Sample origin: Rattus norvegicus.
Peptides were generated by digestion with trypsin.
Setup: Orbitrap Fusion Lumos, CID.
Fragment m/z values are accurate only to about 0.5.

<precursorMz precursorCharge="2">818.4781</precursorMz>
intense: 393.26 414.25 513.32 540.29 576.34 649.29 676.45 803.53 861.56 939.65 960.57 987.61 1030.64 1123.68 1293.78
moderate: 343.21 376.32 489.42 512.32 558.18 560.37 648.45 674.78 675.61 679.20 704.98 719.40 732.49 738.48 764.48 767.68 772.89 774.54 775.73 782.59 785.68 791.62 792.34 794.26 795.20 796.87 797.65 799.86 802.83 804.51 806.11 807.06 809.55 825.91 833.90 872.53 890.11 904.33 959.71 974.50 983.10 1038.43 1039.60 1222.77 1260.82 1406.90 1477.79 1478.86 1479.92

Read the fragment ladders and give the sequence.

A precursor at m/z 818.4781 with charge 2+ means a neutral mass of 1634.942 Da.

y ions read from the C-terminal end; the starting point is water plus a proton (19.018):
y1 376.32: +357.30 = K(+229.16)
y2 489.42: +113.10 = L/I
y3 649.29: +159.87 = C(+57.02)
y4 764.48: +115.19 = D
y6 960.57: +196.09 = perhaps P + V (order unknown)
y7 1123.68: +163.11 = Y
y8 1222.77: +99.09 = V
y9 1293.78: +71.01 = A
Remainder from the last y ion to MH+: 342.17 = L/I with the terminal +229.16

From the N-terminus, the b series, with one proton (1.007) as its origin:
b1 343.21: +342.20 = L/I with the terminal +229.16
b2 414.25: +71.04 = A
b3 513.32: +99.07 = V
b4 676.45: +163.13 = Y
b6 872.53: +196.08 = perhaps P + V (order unknown)
b7 987.61: +115.08 = D
b9 1260.82: +273.21 = perhaps C(+57.02) + L/I, or S + W (order unknown)
From the final b ion to the whole peptide (MH+ minus water): 357.12 = K(+229.16)

Partial sequence: [TMT6plex]-LAVY[196.08]DC[Carbamidomethyl]LK[TMT6plex]. Mass does not tell L from I, so L stands for either.

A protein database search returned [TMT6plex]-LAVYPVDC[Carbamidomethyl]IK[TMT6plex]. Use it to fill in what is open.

PV weighs 196.121, for the gap of 196.08.
Calculated mass 1634.947 Da; observed 1634.942 Da.

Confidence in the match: 0.99
Fragment matches: 376.32 = y1, 489.42 = y2, 649.29 = y3, 764.48 = y4, 960.57 = y6, 1123.68 = y7, 1222.77 = y8, 1293.78 = y9, 343.21 = b1, 414.25 = b2, 513.32 = b3, 676.45 = b4, 872.53 = b6, 987.61 = b7, 1260.82 = b9, 648.45 = a4, 809.55 = parent-H2O++